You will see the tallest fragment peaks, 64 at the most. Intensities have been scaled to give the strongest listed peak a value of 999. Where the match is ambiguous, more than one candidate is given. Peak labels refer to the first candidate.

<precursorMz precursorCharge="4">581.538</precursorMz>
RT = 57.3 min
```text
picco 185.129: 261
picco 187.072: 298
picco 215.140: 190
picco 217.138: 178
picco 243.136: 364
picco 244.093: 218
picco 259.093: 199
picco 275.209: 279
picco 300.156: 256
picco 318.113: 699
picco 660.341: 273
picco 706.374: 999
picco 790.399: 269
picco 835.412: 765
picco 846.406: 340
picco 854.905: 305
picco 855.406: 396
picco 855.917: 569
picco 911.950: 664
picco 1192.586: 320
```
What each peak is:
* 185.13 = b2
* 187.07 = internal-DA
* 215.14 = internal-LE-CO
* 243.14 = internal-LE
* 244.09 = internal-DQ
* 259.09 = internal-EE
* 275.21 = y2
* 300.16 = b3
* 318.11 = internal-DAM
* 660.34 = y12²⁺
* 706.37 = y7
* 790.40 = y14²⁺
* 835.41 = y8
* 846.41 = y15-NH3²⁺
* 854.91 = y15²⁺
* 855.41 = b8-H2O
Best hit: ALDAMLEEMKDQLESTGGEKK
Probability: 90%
PTMs: none | Intensity explained: 78% | Bonds covered: 8 of 20 | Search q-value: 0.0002 | Protein match: Myosin-2 heavy chain (mhcA, P08799) | Observed mass: 2322.123 Da

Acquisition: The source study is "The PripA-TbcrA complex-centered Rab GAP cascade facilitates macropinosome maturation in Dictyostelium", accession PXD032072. Sample: Dictyostelium discoideum. Proteolysis was carried out with trypsin. The spectra come from Q Exactive, and fragmentation was by HCD.